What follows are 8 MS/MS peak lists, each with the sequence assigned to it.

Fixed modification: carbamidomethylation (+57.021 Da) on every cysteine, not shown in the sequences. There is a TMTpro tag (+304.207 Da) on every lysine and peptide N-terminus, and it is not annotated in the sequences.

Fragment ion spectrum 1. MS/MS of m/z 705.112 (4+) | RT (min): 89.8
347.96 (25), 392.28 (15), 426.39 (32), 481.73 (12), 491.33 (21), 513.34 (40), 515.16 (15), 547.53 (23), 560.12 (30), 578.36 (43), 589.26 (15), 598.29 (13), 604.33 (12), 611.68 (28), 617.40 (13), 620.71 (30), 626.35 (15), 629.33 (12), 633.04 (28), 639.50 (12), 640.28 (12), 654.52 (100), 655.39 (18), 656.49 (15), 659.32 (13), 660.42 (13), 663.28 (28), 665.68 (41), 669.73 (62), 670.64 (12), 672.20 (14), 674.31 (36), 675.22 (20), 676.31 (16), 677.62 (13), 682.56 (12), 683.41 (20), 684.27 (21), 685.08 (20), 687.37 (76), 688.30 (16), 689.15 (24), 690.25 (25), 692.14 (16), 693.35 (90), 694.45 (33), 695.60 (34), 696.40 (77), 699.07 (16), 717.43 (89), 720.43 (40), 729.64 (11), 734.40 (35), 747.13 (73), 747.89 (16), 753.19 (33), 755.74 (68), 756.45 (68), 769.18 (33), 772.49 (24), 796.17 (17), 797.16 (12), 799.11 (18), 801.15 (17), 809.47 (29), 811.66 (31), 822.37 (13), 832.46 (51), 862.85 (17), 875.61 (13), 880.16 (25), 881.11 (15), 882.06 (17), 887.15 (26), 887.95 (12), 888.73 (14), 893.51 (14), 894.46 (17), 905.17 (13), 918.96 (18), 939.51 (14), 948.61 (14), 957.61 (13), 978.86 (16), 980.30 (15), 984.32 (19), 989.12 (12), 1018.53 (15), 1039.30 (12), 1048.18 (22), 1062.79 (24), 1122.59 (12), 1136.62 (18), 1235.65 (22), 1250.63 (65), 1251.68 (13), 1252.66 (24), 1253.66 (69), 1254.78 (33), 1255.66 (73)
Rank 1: AHPLQLEQSSDPSNSIDGPDHLR
Posterior probability: 95%
Lower-ranked matches: none
Modifications: only the fixed ones
Theoretical neutral mass: 2816.4014 Da
Observed mass: 2816.419 Da
Order taken from the database: A1-H2, P3-L4, L6-E7, S9-D11, P12-N14, G18-R23
Labelled peaks: b5 2+ = 426.39 | b2 = 513.34 | b7 2+ = 547.53 | y12 2+ = 654.52 | y14 2+ or b11 2+ = 755.74 | y21 3+ = 769.18 | y15 2+ = 799.11 | y7 = 809.47 | y16 2+ = 862.85 | b14 2+ = 905.17 | b15 2+ = 948.61 | y19 2+ = 1048.18 | b17 2+ = 1062.79

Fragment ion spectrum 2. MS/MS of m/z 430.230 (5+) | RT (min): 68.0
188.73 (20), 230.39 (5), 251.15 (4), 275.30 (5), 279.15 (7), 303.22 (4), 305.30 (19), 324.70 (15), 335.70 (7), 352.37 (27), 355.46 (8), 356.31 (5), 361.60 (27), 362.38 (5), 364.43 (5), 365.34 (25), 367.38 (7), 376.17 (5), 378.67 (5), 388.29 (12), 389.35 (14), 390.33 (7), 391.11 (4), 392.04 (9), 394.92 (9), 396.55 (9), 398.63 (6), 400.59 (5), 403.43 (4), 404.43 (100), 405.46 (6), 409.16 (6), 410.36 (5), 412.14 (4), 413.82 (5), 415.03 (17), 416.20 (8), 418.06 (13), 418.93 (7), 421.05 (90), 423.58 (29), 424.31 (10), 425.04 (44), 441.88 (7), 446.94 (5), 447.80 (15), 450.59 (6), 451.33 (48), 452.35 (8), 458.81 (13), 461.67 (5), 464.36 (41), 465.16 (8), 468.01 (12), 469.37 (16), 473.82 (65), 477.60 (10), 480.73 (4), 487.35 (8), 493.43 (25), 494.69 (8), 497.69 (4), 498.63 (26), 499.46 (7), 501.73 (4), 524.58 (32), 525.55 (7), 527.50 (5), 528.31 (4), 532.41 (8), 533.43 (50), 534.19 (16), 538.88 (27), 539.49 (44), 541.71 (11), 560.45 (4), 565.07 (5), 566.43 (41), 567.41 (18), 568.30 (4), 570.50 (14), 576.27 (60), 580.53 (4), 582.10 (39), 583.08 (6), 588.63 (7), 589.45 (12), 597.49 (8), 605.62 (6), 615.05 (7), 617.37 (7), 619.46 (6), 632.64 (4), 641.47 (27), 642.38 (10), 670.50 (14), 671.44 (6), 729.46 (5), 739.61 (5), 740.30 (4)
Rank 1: VEHHFQQAHYDK
Posterior probability: 99%
Lower-ranked matches: none
Modifications: only the fixed ones
Theoretical neutral mass: 2146.1205 Da
Observed mass: 2146.114 Da
Order taken from the database: E2-H3, H4-A8
Labelled peaks: y3 2+ = 365.34 | b1 or b4 2+ = 404.43 | y1 = 451.33 | y1 isotope = 452.35 | b9 3+ = 473.82 | b2 or y6 2+ = 533.43 | y2 = 566.43 | y2 isotope = 567.41 | y11 3+ = 582.10 | b8 2+ = 641.47 | b3 = 670.50 | b3 isotope = 671.44 | y3 = 729.46

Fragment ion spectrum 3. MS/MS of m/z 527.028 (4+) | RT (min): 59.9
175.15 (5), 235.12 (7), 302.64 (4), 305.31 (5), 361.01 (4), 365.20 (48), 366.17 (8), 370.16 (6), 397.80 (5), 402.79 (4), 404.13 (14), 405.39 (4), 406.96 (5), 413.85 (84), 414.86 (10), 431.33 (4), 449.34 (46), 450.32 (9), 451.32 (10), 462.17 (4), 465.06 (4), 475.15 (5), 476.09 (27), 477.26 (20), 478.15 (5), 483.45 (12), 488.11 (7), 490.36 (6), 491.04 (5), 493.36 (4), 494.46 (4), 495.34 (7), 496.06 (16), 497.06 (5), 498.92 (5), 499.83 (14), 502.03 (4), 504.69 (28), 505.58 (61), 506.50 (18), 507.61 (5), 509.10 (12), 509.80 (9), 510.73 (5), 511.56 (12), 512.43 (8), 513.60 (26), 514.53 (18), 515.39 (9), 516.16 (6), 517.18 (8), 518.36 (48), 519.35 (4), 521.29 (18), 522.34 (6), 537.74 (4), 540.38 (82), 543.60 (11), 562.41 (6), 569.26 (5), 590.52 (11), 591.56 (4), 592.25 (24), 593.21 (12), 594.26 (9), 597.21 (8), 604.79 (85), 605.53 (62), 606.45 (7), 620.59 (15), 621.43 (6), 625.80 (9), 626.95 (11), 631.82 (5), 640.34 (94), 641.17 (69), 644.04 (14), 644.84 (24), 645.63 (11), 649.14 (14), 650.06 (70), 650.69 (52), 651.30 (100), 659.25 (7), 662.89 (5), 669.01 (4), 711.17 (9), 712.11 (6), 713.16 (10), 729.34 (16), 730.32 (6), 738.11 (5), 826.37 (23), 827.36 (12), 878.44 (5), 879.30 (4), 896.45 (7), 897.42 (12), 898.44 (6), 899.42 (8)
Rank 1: VNKEEAPHDCAAR
Posterior probability: 99%
Lower-ranked matches: none
Modifications: only the fixed ones
Theoretical neutral mass: 2104.0981 Da
Observed mass: 2104.083 Da
Order taken from the database: V1-N2, C10-A12
Labelled peaks: y1 = 175.15 | y6 2+ = 365.20 | y7 2+ = 413.85 | y8 2+ = 449.34 | b3 2+ = 476.09 | y4 = 477.26 | y4 isotope = 478.15 | a2 = 490.36 | b8 3+ = 505.58 | b2 = 518.36 | b2 isotope = 519.35 | b4 2+ = 540.38 | y5 = 592.25 | y5 isotope = 593.21 | b5 2+ = 604.79 | b6 2+ = 640.34 | y6 = 729.34 | y6 isotope = 730.32 | y7 = 826.37 | y7 isotope = 827.36 | y8 = 897.42 | y8 isotope = 898.44

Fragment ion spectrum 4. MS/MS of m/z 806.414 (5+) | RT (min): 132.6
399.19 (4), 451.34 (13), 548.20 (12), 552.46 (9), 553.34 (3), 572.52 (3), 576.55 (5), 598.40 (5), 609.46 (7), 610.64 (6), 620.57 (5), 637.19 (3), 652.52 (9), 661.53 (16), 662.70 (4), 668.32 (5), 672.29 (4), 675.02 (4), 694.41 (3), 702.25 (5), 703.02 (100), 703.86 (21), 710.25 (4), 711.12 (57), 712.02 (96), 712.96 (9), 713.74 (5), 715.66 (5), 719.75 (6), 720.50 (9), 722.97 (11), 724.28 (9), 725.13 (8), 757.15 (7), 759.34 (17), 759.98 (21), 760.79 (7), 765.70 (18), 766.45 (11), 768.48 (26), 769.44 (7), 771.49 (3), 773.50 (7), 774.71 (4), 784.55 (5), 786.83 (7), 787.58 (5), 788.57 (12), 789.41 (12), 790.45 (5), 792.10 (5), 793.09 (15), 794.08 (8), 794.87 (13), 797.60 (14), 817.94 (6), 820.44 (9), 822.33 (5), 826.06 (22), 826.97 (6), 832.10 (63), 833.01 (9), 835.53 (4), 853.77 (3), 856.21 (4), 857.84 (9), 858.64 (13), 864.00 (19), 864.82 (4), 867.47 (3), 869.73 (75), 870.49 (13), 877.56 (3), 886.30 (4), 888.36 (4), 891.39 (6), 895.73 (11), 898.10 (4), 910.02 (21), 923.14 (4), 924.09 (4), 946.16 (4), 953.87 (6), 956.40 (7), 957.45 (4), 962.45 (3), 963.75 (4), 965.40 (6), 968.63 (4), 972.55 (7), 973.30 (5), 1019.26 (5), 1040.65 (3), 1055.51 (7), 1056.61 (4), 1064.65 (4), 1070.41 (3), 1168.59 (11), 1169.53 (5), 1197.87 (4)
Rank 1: TMTVEVEGSTVNDQQLEEVVLPSEEEGGGAGTK
Posterior probability: 90%
Lower-ranked matches: none
Modifications: only the fixed ones
Theoretical neutral mass: 4027.0076 Da
Observed mass: 4027.034 Da
Order taken from the database: T1-V6, E7-V20, P22-A30
Labelled peaks: y1 = 451.34 | y2 = 552.46 | y2 isotope = 553.34 | y3 = 609.46 | y12 2+ = 712.02 | y13 2+ = 768.48 | b6 = 965.40

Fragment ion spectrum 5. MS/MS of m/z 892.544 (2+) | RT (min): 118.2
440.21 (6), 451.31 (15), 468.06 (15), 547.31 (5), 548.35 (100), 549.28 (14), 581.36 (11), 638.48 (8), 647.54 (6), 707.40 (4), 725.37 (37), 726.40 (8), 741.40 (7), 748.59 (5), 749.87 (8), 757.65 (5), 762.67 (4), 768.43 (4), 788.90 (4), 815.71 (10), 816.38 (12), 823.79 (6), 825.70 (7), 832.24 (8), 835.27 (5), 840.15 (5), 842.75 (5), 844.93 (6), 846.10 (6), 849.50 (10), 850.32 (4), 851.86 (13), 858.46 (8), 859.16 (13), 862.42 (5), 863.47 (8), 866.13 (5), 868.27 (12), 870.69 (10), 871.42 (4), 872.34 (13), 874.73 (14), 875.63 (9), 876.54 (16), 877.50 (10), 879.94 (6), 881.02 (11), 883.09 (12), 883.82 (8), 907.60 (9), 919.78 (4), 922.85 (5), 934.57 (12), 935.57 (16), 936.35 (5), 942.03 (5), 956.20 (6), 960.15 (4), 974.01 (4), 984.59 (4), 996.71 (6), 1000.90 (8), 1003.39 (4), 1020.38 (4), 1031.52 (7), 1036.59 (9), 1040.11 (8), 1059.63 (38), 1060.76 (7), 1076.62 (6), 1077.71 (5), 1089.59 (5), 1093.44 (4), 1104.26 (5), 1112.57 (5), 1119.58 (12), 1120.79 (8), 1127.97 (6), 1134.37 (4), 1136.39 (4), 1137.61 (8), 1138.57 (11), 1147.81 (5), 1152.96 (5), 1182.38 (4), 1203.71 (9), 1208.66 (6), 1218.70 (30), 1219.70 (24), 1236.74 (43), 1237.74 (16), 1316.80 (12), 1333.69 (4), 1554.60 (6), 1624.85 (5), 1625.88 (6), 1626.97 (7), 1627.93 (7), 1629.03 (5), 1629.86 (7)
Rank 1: YLGSPITTVPK
Posterior probability: 99%
Lower-ranked matches: none
Modifications: only the fixed ones
Theoretical neutral mass: 1783.0741 Da
Observed mass: 1783.073 Da
Order taken from the database: P5-I6
Labelled peaks: a1 = 440.21 | y1 = 451.31 | y2 = 548.35 | y2 isotope = 549.28 | b2 = 581.36 | b3 = 638.48 | y3 = 647.54 | b4-H2O = 707.40 | b4 = 725.37 | b4 isotope = 726.40 | y4 = 748.59 | y5 = 849.50 | y5 isotope = 850.32 | b6 = 935.57 | b7 = 1036.59 | y7 = 1059.63 | y7 isotope = 1060.76 | b8-H2O = 1119.58 | b8 = 1137.61 | y9 = 1203.71 | a9 = 1208.66 | b9-H2O = 1218.70 | b9-H2O isotope = 1219.70 | b9 = 1236.74 | b9 isotope = 1237.74 | y10 = 1316.80 | b10 = 1333.69

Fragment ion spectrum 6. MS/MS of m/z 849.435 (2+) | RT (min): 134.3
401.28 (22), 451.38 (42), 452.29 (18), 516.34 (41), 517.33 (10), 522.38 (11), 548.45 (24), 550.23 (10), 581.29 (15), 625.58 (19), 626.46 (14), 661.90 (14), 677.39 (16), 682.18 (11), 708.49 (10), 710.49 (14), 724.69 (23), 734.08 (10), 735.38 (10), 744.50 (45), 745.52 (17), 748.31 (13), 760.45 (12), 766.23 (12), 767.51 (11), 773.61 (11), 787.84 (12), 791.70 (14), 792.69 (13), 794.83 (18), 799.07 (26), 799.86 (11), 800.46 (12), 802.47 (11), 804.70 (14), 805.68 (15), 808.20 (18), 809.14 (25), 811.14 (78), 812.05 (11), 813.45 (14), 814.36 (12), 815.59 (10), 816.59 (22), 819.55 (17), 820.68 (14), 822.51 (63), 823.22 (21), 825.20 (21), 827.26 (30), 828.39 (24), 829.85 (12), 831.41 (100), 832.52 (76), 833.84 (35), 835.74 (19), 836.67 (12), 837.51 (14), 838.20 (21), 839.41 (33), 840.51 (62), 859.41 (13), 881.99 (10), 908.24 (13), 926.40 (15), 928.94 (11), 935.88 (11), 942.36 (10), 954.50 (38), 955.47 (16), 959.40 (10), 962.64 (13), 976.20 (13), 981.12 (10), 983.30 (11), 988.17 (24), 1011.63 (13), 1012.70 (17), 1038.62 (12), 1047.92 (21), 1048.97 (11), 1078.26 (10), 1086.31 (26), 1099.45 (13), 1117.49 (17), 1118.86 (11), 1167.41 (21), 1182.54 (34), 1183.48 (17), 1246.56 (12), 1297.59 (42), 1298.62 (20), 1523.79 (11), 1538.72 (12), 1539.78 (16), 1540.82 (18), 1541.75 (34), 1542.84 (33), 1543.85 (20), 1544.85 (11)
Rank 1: FEEEDLDDILR
Posterior probability: 99%
Lower-ranked matches: none
Modifications: only the fixed ones
Theoretical neutral mass: 1696.8480 Da
Observed mass: 1696.855 Da
Order taken from the database: L6-D7
Labelled peaks: y3 = 401.28 | b1 = 452.29 | y4 = 516.34 | y4 isotope = 517.33 | b2 = 581.29 | b3 = 710.49 | y6 = 744.50 | y6 isotope = 745.52 | b4 = 839.41 | precursor-H2O 2+ = 840.51 | y7 = 859.41 | b5 = 954.50 | b5 isotope = 955.47 | y9 = 1117.49 | b7 = 1182.54 | b7 isotope = 1183.48 | y10 = 1246.56 | b8 = 1297.59 | b8 isotope = 1298.62 | b10 = 1523.79

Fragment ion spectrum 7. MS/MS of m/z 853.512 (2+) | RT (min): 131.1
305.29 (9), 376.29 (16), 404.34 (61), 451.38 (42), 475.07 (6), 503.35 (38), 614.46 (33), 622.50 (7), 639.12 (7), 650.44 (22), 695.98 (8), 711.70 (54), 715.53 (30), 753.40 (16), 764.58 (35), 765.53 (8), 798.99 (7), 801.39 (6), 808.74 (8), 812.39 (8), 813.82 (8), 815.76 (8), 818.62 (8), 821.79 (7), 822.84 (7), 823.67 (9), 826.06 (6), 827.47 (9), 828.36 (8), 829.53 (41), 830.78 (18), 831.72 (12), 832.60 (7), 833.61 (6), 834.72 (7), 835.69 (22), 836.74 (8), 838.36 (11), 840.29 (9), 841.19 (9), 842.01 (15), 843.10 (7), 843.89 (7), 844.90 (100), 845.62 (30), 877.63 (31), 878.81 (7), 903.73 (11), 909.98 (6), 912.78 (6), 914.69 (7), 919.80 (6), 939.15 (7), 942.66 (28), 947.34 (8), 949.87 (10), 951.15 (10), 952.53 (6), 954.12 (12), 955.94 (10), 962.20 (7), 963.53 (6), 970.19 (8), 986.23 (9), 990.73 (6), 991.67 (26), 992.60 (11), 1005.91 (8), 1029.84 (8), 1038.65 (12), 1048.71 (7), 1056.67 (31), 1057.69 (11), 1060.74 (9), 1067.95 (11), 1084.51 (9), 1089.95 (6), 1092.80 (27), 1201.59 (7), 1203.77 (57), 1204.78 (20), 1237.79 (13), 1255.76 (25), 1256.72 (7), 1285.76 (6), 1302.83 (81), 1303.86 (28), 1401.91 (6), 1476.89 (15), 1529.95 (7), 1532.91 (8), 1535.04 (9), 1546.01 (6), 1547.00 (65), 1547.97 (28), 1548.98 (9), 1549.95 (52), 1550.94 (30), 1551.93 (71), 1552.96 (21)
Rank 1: VVFNLNTYK
Posterior probability: 99%
Lower-ranked matches: none
Modifications: only the fixed ones
Theoretical neutral mass: 1705.0060 Da
Observed mass: 1705.009 Da
Order taken from the database: none
Labelled peaks: a1 = 376.29 | b1 = 404.34 | y1 = 451.38 | b2 = 503.35 | y2 = 614.46 | a3 = 622.50 | b3 = 650.44 | y3 = 715.53 | b4 = 764.58 | b4 isotope = 765.53 | y4 = 829.53 | precursor-H2O 2+ = 844.90 | b5 = 877.63 | b5 isotope = 878.81 | y5 = 942.66 | b6 = 991.67 | b6 isotope = 992.60 | y6-H2O = 1038.65 | y6 = 1056.67 | y6 isotope = 1057.69 | b7 = 1092.80 | y7 = 1203.77 | y7 isotope = 1204.78 | b8-H2O = 1237.79 | b8 = 1255.76 | b8 isotope = 1256.72 | y8-NH3 = 1285.76 | y8 = 1302.83 | y8 isotope = 1303.86

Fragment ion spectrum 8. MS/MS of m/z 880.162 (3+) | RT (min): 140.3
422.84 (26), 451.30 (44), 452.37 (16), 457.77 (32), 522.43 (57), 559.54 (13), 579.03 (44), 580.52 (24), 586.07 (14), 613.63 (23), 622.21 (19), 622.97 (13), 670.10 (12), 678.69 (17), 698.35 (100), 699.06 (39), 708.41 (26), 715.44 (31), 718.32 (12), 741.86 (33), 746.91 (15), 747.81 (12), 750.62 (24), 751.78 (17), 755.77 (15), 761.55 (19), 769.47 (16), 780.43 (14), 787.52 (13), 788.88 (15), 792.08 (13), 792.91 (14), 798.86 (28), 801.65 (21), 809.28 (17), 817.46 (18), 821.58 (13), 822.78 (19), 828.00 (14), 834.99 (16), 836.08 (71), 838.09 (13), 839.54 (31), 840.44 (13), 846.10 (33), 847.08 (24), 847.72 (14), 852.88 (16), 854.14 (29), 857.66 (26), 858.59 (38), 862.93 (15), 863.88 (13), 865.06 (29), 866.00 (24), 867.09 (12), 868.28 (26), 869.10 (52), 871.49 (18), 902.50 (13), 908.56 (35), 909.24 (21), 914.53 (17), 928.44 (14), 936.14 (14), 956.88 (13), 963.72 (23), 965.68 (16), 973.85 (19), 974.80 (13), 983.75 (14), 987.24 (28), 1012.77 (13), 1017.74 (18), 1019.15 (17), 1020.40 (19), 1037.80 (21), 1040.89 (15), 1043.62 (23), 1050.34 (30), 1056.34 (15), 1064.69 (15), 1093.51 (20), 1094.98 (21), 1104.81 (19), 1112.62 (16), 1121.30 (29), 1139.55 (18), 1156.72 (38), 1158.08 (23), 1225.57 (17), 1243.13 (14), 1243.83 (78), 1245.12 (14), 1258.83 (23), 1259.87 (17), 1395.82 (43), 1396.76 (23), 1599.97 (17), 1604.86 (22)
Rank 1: TGPQLLELSPGEGFSIQEK
Posterior probability: 99%
Lower-ranked matches: none
Modifications: only the fixed ones
Theoretical neutral mass: 2637.4511 Da
Observed mass: 2637.464 Da
Order taken from the database: T1-L6, P10-E12, G13-F14
Labelled peaks: y1 = 451.30 | y1 isotope = 452.37 | b6 2+ = 457.77 | b7 2+ = 522.43 | b8 2+ = 579.03 | y2 = 580.52 | y10 2+ = 698.35 | y3 = 708.41 | y11 2+ = 741.86 | y4 = 821.58 | y13 2+ = 862.93 | y5 = 908.56 | b6 = 914.53 | b7 = 1043.62 | y7 = 1112.62 | b8 = 1156.72 | b9 = 1243.83 | y10 = 1395.82 | y10 isotope = 1396.76

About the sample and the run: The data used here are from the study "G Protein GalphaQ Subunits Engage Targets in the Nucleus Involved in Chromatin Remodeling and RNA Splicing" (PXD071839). In terms of species, the sample is from Homo sapiens. Proteins were proteolysed with trypsin. Note that the data were acquired on Orbitrap Fusion with CID fragmentation. Low-resolution MS/MS; allow 0.5 m/z on fragment masses.